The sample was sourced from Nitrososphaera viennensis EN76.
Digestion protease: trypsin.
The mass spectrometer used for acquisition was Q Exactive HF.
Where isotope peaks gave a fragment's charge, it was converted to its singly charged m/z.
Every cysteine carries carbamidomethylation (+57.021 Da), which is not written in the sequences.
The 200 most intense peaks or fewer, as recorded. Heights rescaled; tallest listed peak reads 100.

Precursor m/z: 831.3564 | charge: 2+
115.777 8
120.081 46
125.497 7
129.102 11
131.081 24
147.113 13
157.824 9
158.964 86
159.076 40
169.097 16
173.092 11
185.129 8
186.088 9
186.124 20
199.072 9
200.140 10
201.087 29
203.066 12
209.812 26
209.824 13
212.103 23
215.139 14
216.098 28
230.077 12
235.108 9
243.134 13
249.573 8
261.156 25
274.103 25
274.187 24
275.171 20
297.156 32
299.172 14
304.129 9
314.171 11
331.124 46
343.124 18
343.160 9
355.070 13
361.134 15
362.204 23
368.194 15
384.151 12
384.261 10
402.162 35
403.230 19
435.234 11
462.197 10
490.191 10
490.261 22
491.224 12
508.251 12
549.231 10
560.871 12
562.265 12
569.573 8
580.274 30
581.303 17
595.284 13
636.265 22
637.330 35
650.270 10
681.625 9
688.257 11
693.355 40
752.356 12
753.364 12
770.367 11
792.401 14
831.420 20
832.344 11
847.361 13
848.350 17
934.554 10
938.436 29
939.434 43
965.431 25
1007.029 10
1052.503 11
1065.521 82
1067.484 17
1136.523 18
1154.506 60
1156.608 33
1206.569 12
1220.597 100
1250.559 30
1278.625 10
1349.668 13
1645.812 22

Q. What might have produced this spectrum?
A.
- SADSFSEWDFSGAQK: 99%

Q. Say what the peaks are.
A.
imm(F)	120.081
y1-H2O+	129.102
a2+	131.081
y1+	147.113
b2+	159.076
int. SGA	216.098
b3+	274.103
y2+	275.171
b4-H2O+	343.124
b4+	361.134
y4+	403.230
b5-H2O+	490.191
y5+	490.261
y6+	637.330
y7+	752.356
y8+	938.436
y9+	1067.484
y10+	1154.506

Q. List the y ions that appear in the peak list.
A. y1, y2, y4, y5, y6, y7, y8, y9 and y10.